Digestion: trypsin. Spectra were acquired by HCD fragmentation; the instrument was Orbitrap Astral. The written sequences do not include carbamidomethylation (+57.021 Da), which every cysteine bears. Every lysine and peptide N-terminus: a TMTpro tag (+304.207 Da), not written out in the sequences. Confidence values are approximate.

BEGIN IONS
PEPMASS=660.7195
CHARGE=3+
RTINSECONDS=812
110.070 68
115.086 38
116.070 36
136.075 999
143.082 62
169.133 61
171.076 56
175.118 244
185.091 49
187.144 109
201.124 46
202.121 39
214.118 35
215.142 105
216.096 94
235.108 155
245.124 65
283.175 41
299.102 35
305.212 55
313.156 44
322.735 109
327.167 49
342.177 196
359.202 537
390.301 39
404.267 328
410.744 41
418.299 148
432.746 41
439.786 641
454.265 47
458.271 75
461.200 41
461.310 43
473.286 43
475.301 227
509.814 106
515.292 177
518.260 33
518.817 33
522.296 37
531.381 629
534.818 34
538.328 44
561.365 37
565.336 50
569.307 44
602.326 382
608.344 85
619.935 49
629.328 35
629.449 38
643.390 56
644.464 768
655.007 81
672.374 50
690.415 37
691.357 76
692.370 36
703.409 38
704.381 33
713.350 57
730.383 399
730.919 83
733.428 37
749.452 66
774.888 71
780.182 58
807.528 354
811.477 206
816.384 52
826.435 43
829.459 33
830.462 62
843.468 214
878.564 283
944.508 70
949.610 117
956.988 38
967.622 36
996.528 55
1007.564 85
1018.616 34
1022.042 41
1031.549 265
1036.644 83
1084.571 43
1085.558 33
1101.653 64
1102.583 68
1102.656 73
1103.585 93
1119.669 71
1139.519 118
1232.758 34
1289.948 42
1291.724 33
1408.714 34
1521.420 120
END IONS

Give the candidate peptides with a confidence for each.
LLIYAASTLQSGVPSR (99%)

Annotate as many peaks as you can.
175.118 y1; 359.202 y3; 458.271 y4; 515.292 y5; 602.326 y6; 730.383 y7; 843.468 y8; 944.508 y9; 1031.549 y10; 1102.583 y11; 418.299 b1; 531.381 b2; 644.464 b3; 807.528 b4; 878.564 b5; 949.610 b6; 245.124 y2-NH3; 342.177 y3-NH3; 713.350 y7-NH3; 826.435 y8-NH3; 1084.571 y11-H2O; 1085.558 y11-NH3; 1018.616 b7-H2O; 1119.669 b8-H2O; 1232.758 b9-H2O; 390.301 a1; 115.086 int(AA-CO); 143.082 int(AA); 185.091 int(PS); 216.096 int(QS); 235.108 int(YA); 136.075 Imm-Y; 305.212 intact tag; 1103.585 y11 isotope

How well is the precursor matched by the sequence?
Error in ppm: -0.5 (calculated m/z 660.7198).